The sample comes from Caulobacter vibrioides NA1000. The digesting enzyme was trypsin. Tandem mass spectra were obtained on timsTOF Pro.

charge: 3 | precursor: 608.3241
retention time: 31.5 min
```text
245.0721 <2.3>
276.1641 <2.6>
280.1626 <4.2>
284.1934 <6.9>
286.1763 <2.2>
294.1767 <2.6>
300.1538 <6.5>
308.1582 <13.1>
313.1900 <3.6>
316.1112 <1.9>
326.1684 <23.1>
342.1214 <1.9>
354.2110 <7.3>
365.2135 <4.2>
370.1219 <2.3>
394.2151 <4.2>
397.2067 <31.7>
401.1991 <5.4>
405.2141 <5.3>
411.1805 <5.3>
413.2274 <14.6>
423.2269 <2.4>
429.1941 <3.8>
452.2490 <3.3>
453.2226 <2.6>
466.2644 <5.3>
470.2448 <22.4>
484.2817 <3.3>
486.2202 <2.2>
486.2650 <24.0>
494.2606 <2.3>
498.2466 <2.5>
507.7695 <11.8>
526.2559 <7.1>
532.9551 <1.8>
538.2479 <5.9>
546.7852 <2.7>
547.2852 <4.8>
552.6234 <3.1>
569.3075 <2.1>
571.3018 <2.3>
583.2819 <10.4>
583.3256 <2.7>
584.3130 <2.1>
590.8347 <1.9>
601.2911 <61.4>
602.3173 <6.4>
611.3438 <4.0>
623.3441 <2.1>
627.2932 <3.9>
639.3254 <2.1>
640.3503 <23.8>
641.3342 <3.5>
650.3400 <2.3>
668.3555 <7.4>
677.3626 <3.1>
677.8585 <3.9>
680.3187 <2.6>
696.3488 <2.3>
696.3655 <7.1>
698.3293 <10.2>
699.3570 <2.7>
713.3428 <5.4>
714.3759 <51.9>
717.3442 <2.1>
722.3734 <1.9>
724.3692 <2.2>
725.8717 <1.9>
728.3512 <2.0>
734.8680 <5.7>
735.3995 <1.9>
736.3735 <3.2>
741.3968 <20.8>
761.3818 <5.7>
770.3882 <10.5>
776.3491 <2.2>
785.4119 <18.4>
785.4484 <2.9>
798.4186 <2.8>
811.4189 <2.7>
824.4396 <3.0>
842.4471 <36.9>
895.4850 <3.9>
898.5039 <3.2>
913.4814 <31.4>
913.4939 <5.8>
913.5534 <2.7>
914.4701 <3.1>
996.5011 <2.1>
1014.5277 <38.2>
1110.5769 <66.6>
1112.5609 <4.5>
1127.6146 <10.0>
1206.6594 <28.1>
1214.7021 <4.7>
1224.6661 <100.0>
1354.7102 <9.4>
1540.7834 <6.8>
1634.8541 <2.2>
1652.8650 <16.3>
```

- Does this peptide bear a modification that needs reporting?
  No, none.

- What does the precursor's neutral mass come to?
  Mass (neutral) 1821.950 Da, computed as (m/z − 1.00728) × 3.

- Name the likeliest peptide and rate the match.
  AVLADEPLTATTGIGHTR - confident

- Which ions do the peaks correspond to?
    276.1641 y2+
  284.1934 b3+
  286.1763 int. LTA
  300.1538 int. LAD
  316.1112 int. ADE
  413.2274 y3+
  429.1941 int. LADE
  452.2490 b5-H2O+
  453.2226 y4-NH3+
  470.2448 y4+
  507.7695 y10++
  583.3256 y5+
  602.3173 prec-H2O+++
  640.3503 y6+
  668.3555 y13-H2O++
  677.3626 y13++
  677.8585 y13++ 13C
  696.3488 b7+
  724.3692 y7-NH3+
  725.8717 y14-H2O++
  734.8680 y14++
  741.3968 y7+
  761.3818 y15-H2O++
  770.3882 y15++
  824.4396 y8-H2O+
  842.4471 y8+
  895.4850 y9-H2O+
  913.4814 y9+
  1014.5277 y10+
  1110.5769 y11-NH3+
  1127.6146 y11+
  1206.6594 y12-H2O+
  1224.6661 y12+
  1634.8541 y16-H2O+
  1652.8650 y16+

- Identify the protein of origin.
  Glutamine--fructose-6-phosphate aminotransferase [isomerizing] (glmS, Q9ABV2), residues 56 to 73.

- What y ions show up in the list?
  y2, y3, y4, y5, y6, y7, y8, y9, y10, y11, y12, y13, y14, y15 and y16.

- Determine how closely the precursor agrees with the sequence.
  Referenced to the computed m/z of 608.3268, the error is -4.4 ppm.